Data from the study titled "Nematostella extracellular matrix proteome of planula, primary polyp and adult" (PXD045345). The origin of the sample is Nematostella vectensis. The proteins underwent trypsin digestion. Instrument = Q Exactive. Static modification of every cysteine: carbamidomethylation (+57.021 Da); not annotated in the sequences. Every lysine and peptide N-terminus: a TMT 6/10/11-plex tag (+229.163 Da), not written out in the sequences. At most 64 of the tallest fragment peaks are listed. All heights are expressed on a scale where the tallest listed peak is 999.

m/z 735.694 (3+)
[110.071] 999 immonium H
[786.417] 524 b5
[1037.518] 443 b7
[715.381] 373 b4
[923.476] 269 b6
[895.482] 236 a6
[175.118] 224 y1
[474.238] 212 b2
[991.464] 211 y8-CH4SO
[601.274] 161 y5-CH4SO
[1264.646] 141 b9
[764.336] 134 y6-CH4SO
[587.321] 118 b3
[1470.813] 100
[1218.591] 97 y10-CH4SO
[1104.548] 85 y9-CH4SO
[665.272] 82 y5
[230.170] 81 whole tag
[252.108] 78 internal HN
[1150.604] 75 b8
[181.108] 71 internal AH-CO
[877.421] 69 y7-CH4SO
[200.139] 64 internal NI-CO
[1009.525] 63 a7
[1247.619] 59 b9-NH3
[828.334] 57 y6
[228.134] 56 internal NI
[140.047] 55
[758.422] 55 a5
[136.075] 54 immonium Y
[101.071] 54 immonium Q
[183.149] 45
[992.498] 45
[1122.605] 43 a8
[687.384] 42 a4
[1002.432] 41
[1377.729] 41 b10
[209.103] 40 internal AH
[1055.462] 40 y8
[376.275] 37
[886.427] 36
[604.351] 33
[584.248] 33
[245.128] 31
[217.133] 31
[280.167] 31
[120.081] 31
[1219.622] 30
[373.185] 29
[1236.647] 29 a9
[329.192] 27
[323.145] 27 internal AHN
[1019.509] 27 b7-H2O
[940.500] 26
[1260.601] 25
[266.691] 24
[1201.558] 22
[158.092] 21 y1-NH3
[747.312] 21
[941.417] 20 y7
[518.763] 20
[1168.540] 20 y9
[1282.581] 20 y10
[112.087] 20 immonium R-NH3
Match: EDIQAHNINIYPM(+15.99)MDR - 60% / EDIQAHNINIYPMM(+15.99)DR - 40%
Protein's organism: Nematostella vectensis